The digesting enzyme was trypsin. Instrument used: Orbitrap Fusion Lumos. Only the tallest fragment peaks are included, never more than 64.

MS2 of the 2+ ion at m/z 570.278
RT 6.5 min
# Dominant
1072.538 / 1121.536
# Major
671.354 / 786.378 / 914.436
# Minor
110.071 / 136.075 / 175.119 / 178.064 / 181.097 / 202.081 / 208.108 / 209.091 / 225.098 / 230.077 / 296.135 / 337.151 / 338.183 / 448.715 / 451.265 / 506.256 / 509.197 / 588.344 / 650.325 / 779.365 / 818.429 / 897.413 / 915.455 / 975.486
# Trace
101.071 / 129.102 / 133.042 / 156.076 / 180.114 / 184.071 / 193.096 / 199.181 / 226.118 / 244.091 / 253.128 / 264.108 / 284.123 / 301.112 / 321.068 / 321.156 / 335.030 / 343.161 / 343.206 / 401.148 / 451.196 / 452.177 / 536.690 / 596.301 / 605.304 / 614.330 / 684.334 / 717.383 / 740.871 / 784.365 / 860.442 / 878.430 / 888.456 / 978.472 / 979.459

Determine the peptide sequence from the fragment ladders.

The precursor's neutral mass is 1138.541 Da, given m/z 570.278 and charge 2+.

Here is the y series, read from the C-terminus and starting from water plus a proton (19.018):
y1 175.119: +156.101 = R
y2 338.183: +163.064 = Y
y3 451.265: +113.082 = L/I
y4 614.330: +163.065 = Y
y5 671.354: +57.024 = G
y6 786.378: +115.024 = D
y7 914.436: +128.058 = Q
From the last y ion up to MH+: 225.11 = a gap, perhaps P + Q

Combined: {225.11}QDGYLYR. These steps give only the mass of each gap. L is written for L/I.

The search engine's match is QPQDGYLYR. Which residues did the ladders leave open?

QP accounts for the 225.11 gap (calc. 225.111).
Peptide mass: 1138.541 Da (calculated).

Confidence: 0.99
Explained peaks: a_1 at 101.071; imm(Y) at 136.075; y_1 at 175.119; b_2-H2O at 208.108; b_2-NH3 at 209.091; b_2 at 226.118; int. QDG at 301.112; y_2-NH3 at 321.156; b_3-NH3 at 337.151; y_2 at 338.183; y_7-H2O++ at 448.715; b_4-H2O at 451.196; y_3 at 451.265; b_4-NH3 at 452.177; b_5-NH3 at 509.197; y_4 at 614.330; y_5 at 671.354; b_7-H2O at 784.365; y_6 at 786.378; y_7-NH3 at 897.413; y_7 at 914.436